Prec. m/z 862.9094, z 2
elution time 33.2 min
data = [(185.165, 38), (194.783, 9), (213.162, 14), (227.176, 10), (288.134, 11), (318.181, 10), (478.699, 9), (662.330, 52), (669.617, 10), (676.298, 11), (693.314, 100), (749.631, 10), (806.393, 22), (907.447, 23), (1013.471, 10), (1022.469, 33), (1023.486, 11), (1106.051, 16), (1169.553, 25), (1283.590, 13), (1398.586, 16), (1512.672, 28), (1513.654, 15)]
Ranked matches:
1. VINDNFDTLPFC[Carbamidomethyl]NR - 99%
Modified residues: carbamidomethylation on C12; Formula: C75H113N21O24S; Intensity explained: 65%; Backbone bonds with an ion: 8 of 13; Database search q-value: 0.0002; Observed mass: 1723.804 Da; Order not fixed by the main ion series: V1-I2, P10-R14
Explained peaks: 185.165 a(2), 213.162 b(2), 676.298 y(5)-NH3, 693.314 y(5), 806.393 y(6), 907.447 y(7), 1022.469 y(8), 1169.553 y(9), 1283.590 y(10), 1398.586 y(11), 1512.672 y(12)

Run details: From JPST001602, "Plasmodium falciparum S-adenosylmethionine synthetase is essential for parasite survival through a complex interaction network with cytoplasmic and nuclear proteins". Experimental condition: organism: Plasmodium falciparum; strain: NF54; extract: streptavidin pull-down of biotinylated proteins; method: nanoLC-MS/MS Orbitrap Exploris 480 DDA positive mode. Digestion of the proteins employed trypsin. The fragments were produced by HCD.